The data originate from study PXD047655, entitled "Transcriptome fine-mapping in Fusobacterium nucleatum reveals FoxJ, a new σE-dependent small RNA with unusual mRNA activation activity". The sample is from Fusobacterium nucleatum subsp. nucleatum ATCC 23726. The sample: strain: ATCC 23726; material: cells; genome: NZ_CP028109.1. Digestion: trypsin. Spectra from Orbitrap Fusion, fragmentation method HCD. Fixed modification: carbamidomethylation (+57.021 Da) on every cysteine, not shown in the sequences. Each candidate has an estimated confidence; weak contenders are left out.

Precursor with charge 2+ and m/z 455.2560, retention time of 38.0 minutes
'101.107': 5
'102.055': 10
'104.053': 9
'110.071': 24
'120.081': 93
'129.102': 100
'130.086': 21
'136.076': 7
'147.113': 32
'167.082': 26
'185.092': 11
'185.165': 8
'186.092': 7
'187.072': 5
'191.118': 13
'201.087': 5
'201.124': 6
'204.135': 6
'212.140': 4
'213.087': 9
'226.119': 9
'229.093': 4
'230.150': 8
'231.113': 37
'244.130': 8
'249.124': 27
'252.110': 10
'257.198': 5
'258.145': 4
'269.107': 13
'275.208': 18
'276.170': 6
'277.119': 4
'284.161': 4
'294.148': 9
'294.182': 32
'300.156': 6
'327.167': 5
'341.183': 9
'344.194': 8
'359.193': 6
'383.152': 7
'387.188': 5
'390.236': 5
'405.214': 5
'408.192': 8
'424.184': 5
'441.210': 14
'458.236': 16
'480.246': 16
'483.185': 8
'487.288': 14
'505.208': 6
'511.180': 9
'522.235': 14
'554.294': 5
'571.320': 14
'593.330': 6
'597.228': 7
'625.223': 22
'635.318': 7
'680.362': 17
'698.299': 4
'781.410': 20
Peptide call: KTSLGEFK
ID confidence: near certain, 99%
Modifications: none; Molecular formula: C41H68N10O13; Theoretical neutral mass: 908.4967 Da; Error: +0.8 ppm; Matched intensity: 47%; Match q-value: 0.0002; From protein: DNA gyrase subunit A (gyrA, D5RE79); Organism: Fusobacterium nucleatum; Observed mass: 908.497 Da
What each peak is:
129.10 → y1-H2O
120.08 → F immonium
294.18 → y2
147.11 → y1
130.09 → y1-NH3
781.41 → y7
680.36 → y6
480.25 → y4
487.29 → b5
102.06 → E immonium
230.15 → b2
359.19 → int. TSLG
276.17 → y2-H2O
593.33 → y5
300.16 → b3-NH3
387.19 → int. SLGE
101.11 → a1
405.21 → y3-H2O
212.14 → b2-H2O
258.15 → int. SLG